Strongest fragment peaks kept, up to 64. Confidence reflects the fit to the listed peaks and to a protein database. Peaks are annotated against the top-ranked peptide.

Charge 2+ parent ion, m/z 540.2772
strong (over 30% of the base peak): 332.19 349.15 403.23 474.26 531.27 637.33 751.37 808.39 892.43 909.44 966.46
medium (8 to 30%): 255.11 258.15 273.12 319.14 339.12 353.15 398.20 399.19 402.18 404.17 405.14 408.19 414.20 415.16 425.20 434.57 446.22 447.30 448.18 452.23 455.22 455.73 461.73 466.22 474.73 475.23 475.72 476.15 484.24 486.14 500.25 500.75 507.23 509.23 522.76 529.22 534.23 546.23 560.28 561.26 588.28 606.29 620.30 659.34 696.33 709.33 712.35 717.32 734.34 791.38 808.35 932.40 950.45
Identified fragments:
y8	808.39
y5	474.26
y9	909.44
y10	966.46
y4	403.23
y7	751.37
y6	637.33
precursor-H2O++	531.27
y3	332.19
internal-NYA	349.15
y9-NH3	892.43
y10-H2O++ isotope	475.23
y10-H2O++	474.73
y6-NH3	620.30
y8-NH3	791.38
b6-H2O	588.28
internal-TGN	273.12
y7-NH3	734.34
y9++	455.22
y9-H2O++	446.22
y2-NH3	258.15
b6	606.29
Proposed peptides: {"LGTGNYAAGQK": "secure, 99%"}
Modifications: none; Formula: C46H74N14O16; Precursor error: -0.8 ppm; Explained intensity: 59%; Backbone bonds with an ion: 8 of 10; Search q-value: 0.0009; Protein match: Periplasmic binding protein/LacI transcriptional regulator (Cthe_0393, A3DCF2); Residues: 140-150; Protein's organism: Acetivibrio thermocellus; Neutral mass: 1078.540 Da; Cleavage: one end was not made by the enzyme

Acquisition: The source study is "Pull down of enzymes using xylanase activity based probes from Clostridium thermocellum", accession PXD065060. Sample from Acetivibrio thermocellus DSM 2360. Sample conditions: strain: DSM 2360; material: secretome; medium: MTC medium with cellobiose. The protein sample was treated with trypsin for digestion. Tandem mass spectra were obtained on timsTOF HT.